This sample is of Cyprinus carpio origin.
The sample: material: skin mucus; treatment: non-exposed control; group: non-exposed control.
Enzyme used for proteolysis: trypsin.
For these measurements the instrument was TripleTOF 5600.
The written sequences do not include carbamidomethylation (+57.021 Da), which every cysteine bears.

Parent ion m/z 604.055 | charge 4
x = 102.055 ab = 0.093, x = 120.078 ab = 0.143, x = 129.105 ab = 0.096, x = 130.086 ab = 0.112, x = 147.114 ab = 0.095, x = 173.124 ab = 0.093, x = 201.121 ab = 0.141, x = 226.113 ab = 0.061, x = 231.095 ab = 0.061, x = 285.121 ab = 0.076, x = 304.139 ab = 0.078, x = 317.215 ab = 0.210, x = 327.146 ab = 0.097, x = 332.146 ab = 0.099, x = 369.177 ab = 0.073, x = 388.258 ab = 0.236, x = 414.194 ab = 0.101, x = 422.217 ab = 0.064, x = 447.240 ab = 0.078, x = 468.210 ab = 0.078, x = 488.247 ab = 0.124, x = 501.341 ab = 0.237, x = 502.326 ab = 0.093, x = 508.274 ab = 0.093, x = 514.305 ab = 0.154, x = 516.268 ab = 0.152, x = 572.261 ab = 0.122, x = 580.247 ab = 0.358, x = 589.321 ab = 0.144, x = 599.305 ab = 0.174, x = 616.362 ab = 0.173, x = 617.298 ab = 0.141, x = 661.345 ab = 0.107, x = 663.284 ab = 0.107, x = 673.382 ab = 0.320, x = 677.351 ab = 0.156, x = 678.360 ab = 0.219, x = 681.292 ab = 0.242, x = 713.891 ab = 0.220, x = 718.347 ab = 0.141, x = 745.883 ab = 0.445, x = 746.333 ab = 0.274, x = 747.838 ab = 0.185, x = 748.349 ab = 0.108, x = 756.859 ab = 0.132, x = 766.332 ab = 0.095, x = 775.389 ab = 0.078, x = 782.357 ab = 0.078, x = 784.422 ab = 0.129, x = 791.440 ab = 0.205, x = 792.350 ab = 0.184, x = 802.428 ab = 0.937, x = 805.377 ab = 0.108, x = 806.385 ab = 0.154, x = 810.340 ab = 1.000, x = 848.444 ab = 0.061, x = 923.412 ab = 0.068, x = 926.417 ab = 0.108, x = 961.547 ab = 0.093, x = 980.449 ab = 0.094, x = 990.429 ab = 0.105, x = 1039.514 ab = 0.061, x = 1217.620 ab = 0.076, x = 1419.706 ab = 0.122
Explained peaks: y(1) 147.11 | y(3) 317.22 | y(4) 388.26 | y(5) 501.34 | y(6) 616.36 | y(7) 673.38 | y(8) 802.43 | y(13) 1419.71 | y(14)^2 745.88 | b(2) 304.14 | b(3)^2 226.11 | b(4) 580.25 | b(5) 681.29 | b(6) 810.34 | b(7) 923.41 | b(12)^2 756.86 | b(13)^2 806.39 | y(1)-NH3 130.09 | y(8)-H2O 784.42 | b(5)-CH4SO 617.30 | b(5)-H2O 663.28 | b(5)-H2O^2 332.15 | b(6)-H2O 792.35 | b(12)-H2O^2 747.84 | b(12)-NH3^2 748.35 | internal ET 231.10 | E immonium 102.06 | F immonium 120.08
Best match: M(+15.99)RFETELAM(+15.99)RQSVEGDIAGLK (high, 99%)
Modified residues: oxidation on M1 and oxidation on M9 | Monoisotopic mass: 2412.1777 Da | Explained intensity: 60% | Cleavages seen: 15 of 20 | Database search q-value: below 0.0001 | Order not shown by the fragments: M1-R2, M9-S12, G19-L20